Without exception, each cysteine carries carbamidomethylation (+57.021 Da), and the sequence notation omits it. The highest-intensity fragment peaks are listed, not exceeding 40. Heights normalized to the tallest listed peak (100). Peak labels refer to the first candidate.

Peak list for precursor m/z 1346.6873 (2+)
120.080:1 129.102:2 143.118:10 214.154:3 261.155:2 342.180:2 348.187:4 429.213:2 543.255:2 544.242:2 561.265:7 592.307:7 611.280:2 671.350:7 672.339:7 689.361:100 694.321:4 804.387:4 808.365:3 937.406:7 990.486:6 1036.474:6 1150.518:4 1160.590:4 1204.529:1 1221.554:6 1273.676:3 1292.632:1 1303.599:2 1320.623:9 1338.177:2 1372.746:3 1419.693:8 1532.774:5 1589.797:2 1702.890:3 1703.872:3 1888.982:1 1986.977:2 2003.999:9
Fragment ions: 689.361 [y_6], 2003.999 [b_19], 1320.623 [b_12], 1419.693 [b_13], 672.339 [y_6-NH3], 592.307 [y_5], 671.350 [y_6-H2O], 937.406 [b_8], 1036.474 [b_9], 1221.554 [b_11], 990.486 [y_9], 1532.774 [b_14], 694.321 [b_6], 1160.590 [y_11], 804.387 [y_7], 1150.518 [b_10], 348.187 [y_3], 808.365 [b_7], 1273.676 [y_12], 1702.890 [b_16], 1372.746 [y_13], 214.154 [internal AK[Methyl]], 429.213 [internal PPFS], 342.180 [internal PPF], 1589.797 [b_15], 543.255 [internal PPFSN], 1303.599 [b_12-NH3], 1338.177 [precursor-NH3²⁺], 261.155 [y_2], 129.102 [y_1-H2O], 1986.977 [b_19-NH3], 1888.982 [b_18], 1204.529 [b_11-NH3], 120.080 [F immonium], 1292.632 [a_12]
Candidate: DSMAK[Methyl]FNEVNAVVLGISVDPPFSNK (45%); or D[Methyl]SMAKFNEVNAVVLGISVDPPFSNK (25%); or DSMAK[Methyl]FNEVNAVVIGISVDPPFSNK (15%)
Observed mass: 2691.360 Da

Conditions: Recorded for this sample: organism: Metallosphaera javensis; material: whole cells; treatment: none (host monoculture). Digestion enzyme: trypsin. Fragment spectra were generated by HCD and measured on Orbitrap Exploris 480.